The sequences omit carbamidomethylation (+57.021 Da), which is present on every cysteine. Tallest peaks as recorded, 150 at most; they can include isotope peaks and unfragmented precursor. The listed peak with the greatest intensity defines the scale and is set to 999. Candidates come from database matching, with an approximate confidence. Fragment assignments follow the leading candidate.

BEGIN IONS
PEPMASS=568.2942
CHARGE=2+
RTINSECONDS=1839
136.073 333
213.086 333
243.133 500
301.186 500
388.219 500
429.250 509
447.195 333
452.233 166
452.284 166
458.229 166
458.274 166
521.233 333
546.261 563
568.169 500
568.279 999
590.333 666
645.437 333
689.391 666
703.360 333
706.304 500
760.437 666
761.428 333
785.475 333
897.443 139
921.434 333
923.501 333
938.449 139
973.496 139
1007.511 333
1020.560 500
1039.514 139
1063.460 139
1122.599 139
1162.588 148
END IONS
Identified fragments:
- 136.07: immonium Y
- 213.09: b2
- 447.20: b4
- 546.26: b5
- 590.33: y6
- 689.39: y7
- 760.44: y8
- 923.50: y9
- 1020.56: y10
Match: DPYAVAMALGK
Confidence in the match: 0.99
Next best: none
Modified residues: none; Intensity explained: 35%; Bonds covered: 5 of 10; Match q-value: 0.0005; Protein's organism: Cicer arietinum; Precursor neutral mass: 1134.574 Da

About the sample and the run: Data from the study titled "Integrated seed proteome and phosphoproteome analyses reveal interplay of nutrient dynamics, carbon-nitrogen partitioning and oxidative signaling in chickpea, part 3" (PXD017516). Material from Cicer arietinum was analysed. Phosphoproteome study of chickpea seeds across three sequential developmental phases (nutrient synthesis, accumulation and utilization), spanning the photoheterotrophic developing seed to mature and germinating seeds. TiO2-enriched phosphopeptides from each phase were analysed in triplicate. The peptides come from proteins digested with trypsin. Acquisition instrument: TripleTOF 6600.